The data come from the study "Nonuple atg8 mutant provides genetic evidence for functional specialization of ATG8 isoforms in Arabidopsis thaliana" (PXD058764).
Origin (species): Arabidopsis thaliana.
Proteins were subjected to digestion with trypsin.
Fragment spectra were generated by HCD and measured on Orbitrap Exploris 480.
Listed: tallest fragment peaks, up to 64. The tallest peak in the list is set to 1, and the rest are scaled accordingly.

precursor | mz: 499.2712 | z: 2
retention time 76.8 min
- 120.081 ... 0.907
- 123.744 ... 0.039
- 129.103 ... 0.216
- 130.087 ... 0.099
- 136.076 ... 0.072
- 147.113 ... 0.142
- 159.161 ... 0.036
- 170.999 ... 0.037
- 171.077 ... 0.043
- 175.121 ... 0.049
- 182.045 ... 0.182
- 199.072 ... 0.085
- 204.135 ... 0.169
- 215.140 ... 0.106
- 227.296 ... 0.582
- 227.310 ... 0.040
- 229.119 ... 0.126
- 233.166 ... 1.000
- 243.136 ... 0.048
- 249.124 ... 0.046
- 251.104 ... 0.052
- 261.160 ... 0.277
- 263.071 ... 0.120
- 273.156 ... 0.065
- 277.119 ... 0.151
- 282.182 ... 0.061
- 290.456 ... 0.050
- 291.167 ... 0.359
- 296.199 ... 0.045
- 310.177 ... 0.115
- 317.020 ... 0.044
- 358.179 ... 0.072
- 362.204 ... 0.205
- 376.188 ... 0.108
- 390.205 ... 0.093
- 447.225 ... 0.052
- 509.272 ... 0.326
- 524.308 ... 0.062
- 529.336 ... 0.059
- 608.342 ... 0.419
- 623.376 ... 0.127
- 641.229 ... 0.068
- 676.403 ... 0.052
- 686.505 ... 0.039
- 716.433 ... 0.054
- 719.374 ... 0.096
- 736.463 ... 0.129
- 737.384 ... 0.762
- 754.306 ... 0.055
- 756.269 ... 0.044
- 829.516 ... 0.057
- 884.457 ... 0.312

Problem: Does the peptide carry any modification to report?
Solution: None to report.

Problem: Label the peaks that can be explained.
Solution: 147.113 is y1 +K; 204.135 is y2 +G; 291.167 is y3 +S; 362.204 is y4 +A; 509.272 is y5 +F; 608.342 is y6 +V; 737.384 is y7 +E; 884.457 is y8 +F; 261.160 is b2 +LF; 390.205 is b3 +E; 129.103 is y1-H2O; 130.087 is y1-NH3; 273.156 is y3-H2O; 719.374 is y7-H2O; 233.166 is a2; 229.119 is internal-EV; 249.124 is internal-FE-CO; 277.119 is internal-FE; 358.179 is internal-FEV-H2O; 376.188 is internal-FEV; 447.225 is internal-EVFA; 120.081 is immonium F

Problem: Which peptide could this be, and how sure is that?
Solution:
- LFEVFASGK: 0.99

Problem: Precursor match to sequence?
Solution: The m/z calculates to 499.2713, so the error is -0.2 ppm.

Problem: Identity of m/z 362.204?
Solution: Assignment for m/z 362.204: y4, i.e. the last 4 residues (ASGK), charge 1+.